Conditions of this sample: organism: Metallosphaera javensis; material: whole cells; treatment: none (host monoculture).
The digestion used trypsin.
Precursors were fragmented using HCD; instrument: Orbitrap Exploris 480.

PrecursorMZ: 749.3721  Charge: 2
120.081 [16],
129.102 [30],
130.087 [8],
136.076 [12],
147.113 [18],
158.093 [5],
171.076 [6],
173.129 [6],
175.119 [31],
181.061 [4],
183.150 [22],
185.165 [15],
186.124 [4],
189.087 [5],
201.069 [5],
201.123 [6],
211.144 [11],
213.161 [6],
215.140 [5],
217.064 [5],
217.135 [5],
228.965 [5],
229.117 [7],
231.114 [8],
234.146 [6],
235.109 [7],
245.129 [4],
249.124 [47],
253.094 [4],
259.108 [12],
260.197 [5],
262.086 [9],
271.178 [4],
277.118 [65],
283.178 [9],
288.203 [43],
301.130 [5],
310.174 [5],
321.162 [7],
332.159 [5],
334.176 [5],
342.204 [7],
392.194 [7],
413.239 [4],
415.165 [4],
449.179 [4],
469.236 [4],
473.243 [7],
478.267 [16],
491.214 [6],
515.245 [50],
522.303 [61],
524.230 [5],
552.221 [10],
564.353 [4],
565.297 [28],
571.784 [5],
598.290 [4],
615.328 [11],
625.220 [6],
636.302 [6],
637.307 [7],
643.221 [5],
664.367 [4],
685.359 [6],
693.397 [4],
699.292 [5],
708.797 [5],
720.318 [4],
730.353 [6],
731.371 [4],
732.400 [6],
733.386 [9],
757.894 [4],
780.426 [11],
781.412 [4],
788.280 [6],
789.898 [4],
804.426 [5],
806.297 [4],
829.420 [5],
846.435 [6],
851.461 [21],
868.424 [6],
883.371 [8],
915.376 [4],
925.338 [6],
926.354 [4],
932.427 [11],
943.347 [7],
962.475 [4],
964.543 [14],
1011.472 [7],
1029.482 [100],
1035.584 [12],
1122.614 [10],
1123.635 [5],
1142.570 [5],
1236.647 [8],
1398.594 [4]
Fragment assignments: y1 +R at 175.119, y2 +L at 288.203, y4 +YL at 564.353, y5 +E at 693.397, y6 +S at 780.426, y7 +A at 851.461, y8 +L at 964.543, y9 +A at 1035.584, y10 +S at 1122.614, y11 +N at 1236.647, b2 +M[Oxidation]N at 262.086, y1-NH3 at 158.093, y2-NH3 at 271.178, imm. Y at 136.076
Assignment: M[Oxidation]NNSALASEYLLR, probability 0.99
Modified residues: oxidation on M1; Molecular formula: C63H104N18O22S; Theoretical neutral mass: 1496.7293 Da; Precursor error: +0.2 ppm; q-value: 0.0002; Order not fixed by the main ion series: M1-N2, Y10-L11
Probable co-eluting peptide: VLEASGHVENFTDPIVEC[Carbamidomethyl]TK (3+), giving y1 at 147.113, b2 at 213.161, b3 at 342.204, b4 at 413.239, y5 at 636.302, y7 at 846.435